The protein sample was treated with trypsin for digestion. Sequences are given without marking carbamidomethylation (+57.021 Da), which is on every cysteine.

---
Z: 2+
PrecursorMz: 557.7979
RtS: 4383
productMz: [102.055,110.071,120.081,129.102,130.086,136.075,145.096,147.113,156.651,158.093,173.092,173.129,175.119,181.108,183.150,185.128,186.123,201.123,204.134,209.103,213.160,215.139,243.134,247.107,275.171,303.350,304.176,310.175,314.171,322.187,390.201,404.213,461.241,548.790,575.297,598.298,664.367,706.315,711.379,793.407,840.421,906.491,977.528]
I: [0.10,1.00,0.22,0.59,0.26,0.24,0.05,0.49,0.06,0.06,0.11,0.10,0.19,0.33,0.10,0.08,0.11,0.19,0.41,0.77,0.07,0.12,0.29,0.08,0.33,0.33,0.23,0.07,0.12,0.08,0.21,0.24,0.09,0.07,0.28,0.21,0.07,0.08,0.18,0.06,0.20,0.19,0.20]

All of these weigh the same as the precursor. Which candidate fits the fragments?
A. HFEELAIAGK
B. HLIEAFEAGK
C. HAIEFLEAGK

Chosen: C (HAIEFLEAGK).

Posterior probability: 0.99
Assignments:
* 147.113 = y(1)
* 204.134 = y(2)
* 275.171 = y(3)
* 404.213 = y(4)
* 664.367 = y(6)
* 793.407 = y(7)
* 906.491 = y(8)
* 977.528 = y(9)
* 209.103 = b(2)
* 322.187 = b(3)
* 598.298 = b(5)
* 711.379 = b(6)
* 840.421 = b(7)
* 129.102 = y(1)-H2O
* 130.086 = y(1)-NH3
* 186.123 = y(2)-H2O
* 304.176 = b(3)-H2O
* 181.108 = a(2)
* 548.790 = prec-H2O(2+)
* 185.128 = internal-AI
* 215.139 = internal-IE-CO
* 243.134 = internal-IE
* 314.171 = internal-AIE
* 390.201 = internal-IEF
* 461.241 = internal-AIEF
* 102.055 = immonium E
* 110.071 = immonium H
* 120.081 = immonium F